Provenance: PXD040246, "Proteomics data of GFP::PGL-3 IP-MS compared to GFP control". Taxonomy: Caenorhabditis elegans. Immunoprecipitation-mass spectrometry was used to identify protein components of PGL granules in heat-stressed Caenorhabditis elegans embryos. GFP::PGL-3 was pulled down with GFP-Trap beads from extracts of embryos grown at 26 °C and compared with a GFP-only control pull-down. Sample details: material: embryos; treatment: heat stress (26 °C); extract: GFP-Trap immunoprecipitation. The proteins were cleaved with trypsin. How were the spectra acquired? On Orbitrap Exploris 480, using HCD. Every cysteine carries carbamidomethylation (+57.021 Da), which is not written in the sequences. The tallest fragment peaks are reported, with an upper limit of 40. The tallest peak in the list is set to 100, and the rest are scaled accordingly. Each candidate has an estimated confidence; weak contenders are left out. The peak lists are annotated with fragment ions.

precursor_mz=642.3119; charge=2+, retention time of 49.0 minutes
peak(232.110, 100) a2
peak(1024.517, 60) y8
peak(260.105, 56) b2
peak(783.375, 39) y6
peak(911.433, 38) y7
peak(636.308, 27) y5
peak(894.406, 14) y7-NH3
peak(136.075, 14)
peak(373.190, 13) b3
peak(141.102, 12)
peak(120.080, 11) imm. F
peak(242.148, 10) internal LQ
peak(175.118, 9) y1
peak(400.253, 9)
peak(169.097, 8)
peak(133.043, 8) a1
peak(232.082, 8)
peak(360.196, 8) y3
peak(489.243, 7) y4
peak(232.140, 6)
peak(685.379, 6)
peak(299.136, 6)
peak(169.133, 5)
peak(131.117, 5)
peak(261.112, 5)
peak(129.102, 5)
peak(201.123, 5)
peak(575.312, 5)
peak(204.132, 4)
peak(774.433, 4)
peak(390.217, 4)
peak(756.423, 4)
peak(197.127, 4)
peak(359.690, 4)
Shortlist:
#1 CVLQFFEANR, 99%
Modifications: only the fixed ones; Elemental formula: C57H86N16O16S; Monoisotopic mass: 1282.6128 Da; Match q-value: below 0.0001; Observed mass: 1282.609 Da; Order taken from the database: C1-V2, A8-N9